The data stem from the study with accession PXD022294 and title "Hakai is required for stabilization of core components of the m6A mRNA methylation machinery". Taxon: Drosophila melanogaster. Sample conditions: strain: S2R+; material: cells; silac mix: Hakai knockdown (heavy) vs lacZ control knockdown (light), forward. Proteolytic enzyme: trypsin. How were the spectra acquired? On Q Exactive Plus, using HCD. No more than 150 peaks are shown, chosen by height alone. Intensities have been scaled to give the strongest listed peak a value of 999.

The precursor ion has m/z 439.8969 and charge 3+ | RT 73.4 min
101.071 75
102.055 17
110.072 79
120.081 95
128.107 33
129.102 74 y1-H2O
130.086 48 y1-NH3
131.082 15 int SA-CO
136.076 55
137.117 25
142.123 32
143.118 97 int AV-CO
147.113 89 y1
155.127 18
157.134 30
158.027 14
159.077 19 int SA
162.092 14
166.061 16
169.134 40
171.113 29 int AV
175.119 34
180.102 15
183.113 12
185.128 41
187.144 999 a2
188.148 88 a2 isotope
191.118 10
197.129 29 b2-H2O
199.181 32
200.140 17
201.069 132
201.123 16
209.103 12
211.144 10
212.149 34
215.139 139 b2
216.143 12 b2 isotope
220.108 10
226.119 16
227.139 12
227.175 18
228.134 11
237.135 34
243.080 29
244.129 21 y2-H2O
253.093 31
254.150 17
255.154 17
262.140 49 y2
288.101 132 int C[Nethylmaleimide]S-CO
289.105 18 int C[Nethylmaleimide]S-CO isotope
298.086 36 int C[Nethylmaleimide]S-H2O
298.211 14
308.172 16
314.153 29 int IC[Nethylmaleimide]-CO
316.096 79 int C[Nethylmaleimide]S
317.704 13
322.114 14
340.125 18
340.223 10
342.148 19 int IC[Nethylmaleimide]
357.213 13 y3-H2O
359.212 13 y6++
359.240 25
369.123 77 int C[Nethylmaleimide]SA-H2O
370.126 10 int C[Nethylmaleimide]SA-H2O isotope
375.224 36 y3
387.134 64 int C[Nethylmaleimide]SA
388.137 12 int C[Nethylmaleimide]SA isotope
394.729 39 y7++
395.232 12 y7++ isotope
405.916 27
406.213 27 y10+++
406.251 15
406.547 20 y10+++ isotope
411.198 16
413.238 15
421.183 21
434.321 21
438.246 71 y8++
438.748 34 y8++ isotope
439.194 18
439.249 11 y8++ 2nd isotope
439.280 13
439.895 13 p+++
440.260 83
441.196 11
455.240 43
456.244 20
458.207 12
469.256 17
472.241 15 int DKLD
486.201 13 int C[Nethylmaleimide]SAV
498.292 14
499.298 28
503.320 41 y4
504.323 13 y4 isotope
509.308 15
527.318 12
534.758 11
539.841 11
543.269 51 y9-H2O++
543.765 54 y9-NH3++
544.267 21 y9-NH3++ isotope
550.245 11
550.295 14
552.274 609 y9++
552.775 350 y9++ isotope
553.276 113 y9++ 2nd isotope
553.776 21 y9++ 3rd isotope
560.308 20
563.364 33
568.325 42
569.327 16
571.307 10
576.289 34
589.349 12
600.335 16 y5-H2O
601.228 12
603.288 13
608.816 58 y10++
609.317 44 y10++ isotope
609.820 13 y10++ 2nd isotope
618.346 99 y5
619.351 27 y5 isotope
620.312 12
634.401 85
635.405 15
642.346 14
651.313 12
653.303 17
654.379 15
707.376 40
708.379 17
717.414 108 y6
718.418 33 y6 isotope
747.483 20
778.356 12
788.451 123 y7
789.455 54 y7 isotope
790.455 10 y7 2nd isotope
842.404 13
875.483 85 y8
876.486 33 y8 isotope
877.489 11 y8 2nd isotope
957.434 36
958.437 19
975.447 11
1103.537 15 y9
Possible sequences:
1) TIC[Nethylmaleimide]SAVDKLDK (prob. 99%)
Mods: N-ethylmaleimide on C3; Theoretical neutral mass: 1316.6646 Da; Error: +3.2 ppm; Explained intensity: 67%; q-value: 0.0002; Protein's organism: Drosophila melanogaster; Order not shown by the fragments: none